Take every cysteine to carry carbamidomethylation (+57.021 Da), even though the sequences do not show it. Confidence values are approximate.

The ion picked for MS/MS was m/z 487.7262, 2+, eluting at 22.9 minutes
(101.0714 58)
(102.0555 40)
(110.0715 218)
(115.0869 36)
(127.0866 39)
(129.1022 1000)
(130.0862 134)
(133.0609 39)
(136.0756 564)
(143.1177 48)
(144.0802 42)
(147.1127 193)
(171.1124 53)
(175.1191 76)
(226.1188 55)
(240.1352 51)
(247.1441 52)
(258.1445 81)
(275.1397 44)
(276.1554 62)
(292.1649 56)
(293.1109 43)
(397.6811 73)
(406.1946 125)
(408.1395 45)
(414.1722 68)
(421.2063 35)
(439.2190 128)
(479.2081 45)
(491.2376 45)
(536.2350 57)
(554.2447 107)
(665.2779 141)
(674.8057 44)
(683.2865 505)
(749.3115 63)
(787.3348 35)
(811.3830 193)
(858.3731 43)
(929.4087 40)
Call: YKEDYEK - confident, 99%
Elemental formula: C44H63N9O16 | Share of listed intensity explained: 77% | Neutral mass: 973.438 Da
Explained peaks:
E immonium: 102.0555
y1-H2O+: 129.1022
y1-NH3+: 130.0862
Y immonium: 136.0756
y1+: 147.1127
y2-H2O+: 258.1445
b2-NH3+: 275.1397
y2+: 276.1554
b2+: 292.1649
internal YE: 293.1109
y6-NH3++: 397.6811
y6++: 406.1946
internal EDY: 408.1395
b3+: 421.2063
y3+: 439.2190
prec-NH3++: 479.2081
b4+: 536.2350
y4+: 554.2447
y5-H2O+: 665.2779
y5+: 683.2865
y6+: 811.3830

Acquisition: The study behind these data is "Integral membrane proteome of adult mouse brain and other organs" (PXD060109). The sample was taken from Mus musculus. Conditions of this sample: genotype: wild type; material: skeletal muscle; extract: integral membrane fraction (carbonate-extracted); time: adult. Protein digestion was performed with trypsin.